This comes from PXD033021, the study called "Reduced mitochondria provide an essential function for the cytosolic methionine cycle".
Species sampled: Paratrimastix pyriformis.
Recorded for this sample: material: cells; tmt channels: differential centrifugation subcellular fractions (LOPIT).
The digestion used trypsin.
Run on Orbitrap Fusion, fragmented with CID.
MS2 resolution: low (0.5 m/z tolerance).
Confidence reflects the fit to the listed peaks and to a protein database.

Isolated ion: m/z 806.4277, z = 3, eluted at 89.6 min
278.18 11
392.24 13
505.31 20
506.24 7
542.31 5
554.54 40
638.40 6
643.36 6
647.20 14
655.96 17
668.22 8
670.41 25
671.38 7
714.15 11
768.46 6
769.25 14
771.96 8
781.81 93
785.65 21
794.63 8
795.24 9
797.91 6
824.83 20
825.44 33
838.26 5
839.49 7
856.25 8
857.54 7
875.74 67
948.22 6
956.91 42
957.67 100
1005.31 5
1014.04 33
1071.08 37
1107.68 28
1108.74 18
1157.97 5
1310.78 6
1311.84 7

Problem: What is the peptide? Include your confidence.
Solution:
#1 NYNIYTSPK(+229.16)PPQDPEVLGR | 99%

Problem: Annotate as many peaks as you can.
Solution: 278.18 (b2), 392.24 (b3), 505.31 (b4), 506.24 (b4 isotope), 554.54 (y10++), 638.40 (y15+++), 647.20 (b9-H2O++), 655.96 (b9++), 668.22 (b5), 670.41 (y6), 671.38 (y6 isotope), 714.15 (y17+++), 781.81 (y12++), 785.65 (y7), 825.44 (y13++), 839.49 (b7-NH3), 875.74 (y14++), 948.22 (y15-H2O++), 956.91 (y15++), 1014.04 (y16++), 1071.08 (y17++), 1107.68 (y10), 1108.74 (y10 isotope), 1310.78 (b9)

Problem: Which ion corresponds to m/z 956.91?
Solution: At m/z 956.91 the ion is y15++, which denotes the last 15 residues (YTSPKPPQDPEVLGR), charge 2+.

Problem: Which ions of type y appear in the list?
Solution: y6, y7, y10, y12, y13, y14, y15, y16 and y17.